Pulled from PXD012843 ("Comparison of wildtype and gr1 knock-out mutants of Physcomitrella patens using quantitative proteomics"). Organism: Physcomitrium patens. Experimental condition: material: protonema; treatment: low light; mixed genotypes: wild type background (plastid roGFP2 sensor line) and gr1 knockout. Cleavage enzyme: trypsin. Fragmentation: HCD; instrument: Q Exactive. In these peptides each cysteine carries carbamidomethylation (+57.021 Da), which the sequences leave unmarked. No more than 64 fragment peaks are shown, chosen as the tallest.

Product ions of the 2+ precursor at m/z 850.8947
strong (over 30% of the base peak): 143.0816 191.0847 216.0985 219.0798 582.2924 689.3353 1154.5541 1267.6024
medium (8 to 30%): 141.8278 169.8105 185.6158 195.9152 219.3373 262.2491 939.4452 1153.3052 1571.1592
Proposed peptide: SMSQLSQDEINSFSK, probability 90%
Theoretical neutral mass: 1699.7723 Da
Mass error: +1.5 ppm
Intensity explained: 67%
Organism: Physcomitrium patens
Order not shown by the fragments: S1-M2, S3-Q4, S6-Q7, D8-I10, N11-K15
Ion assignments:
582.2924	y5
939.4452	y8
1154.5541	y10
1267.6024	y11
219.0798	b2
689.3353	y12-H2O++
191.0847	a2
216.0985	internal SQ